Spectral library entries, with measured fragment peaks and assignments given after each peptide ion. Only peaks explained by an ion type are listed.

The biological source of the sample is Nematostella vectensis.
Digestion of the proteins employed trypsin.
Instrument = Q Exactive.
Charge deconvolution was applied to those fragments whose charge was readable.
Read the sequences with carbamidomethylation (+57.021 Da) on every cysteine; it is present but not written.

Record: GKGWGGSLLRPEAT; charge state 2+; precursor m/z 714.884
102.055 = 14 "y1-H2O"
159.092 = 27 "imm. W"
168.114 = 11 "b2-H2O"
169.097 = 92 "b2-NH3"
186.124 = 201 "b2"
225.136 = 54 "b3-H2O"
226.118 = 14 "b3-NH3"
240.134 = 11 "int(GSL-H2O)"
258.146 = 29 "int(GSL)"
298.141 = 11 "int(PEA)"
401.231 = 90 "a4"
417.196 = 55 "y4"
429.223 = 44 "b4"
486.246 = 10 "b5"
573.302 = 50 "y5"
655.359 = 27 "b13²⁺"
799.470 = 11 "y7"
856.470 = 10 "b9"
886.504 = 26 "y8"
943.519 = 80 "y9"
1000.541 = 420 "y10"
1186.623 = 123 "y11"
1238.669 = 38 "b12"
1243.641 = 344 "y12"
1371.746 = 147 "y13"
1428.759 = 999 "parent"
Confidence: 99%